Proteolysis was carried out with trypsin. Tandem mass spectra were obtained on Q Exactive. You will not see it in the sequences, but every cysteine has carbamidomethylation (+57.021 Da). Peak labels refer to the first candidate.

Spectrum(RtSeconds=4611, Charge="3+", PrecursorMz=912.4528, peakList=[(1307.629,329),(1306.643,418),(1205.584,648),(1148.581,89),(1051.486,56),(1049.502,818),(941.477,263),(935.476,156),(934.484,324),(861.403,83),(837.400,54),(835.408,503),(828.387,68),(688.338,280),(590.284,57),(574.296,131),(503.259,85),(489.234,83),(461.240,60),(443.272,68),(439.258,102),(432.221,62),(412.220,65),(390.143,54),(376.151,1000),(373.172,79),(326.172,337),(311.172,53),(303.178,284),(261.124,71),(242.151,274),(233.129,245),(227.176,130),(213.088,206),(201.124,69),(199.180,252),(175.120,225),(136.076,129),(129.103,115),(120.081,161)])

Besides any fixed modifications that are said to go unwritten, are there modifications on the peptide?
No, nothing to report.

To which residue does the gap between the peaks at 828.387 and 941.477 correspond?
Delta = 113.090; match: leucine or isoleucine (L/I) (residue mass 113.084).

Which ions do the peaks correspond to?
376.151 internal-PYD
1049.502 y9
1205.584 y11
835.408 y7
1306.643 y12
326.172 internal-PDL
934.484 y8
303.178 y2
688.338 y6
242.151 b2
941.477 b8
199.180 internal-LL-CO
233.129 internal-PY-CO
175.120 y1
213.088 internal-PD
120.081 imm F
574.296 y5
227.176 internal-LL
136.076 imm Y
439.258 internal-PDLL
1148.581 y10
503.259 y4
489.234 internal-LPYD
373.172 internal-TGVD
261.124 internal-PY
828.387 b7
432.221 y3
461.240 internal-VDVF
590.284 internal-PYDIT
390.143 internal-QCT

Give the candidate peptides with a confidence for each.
{"IQCTPDLLPYDITGVDVFNAAEQR": "99%"}

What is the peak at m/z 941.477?
The peak at m/z 941.477 is b8: the first 8 residues (IQCTPDLL), charge 1+.

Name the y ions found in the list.
y1, y2, y3, y4, y5, y6, y7, y8, y9, y10, y11 and y12.

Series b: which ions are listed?
b2, b7 and b8.

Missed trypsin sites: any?
Zero missed sites.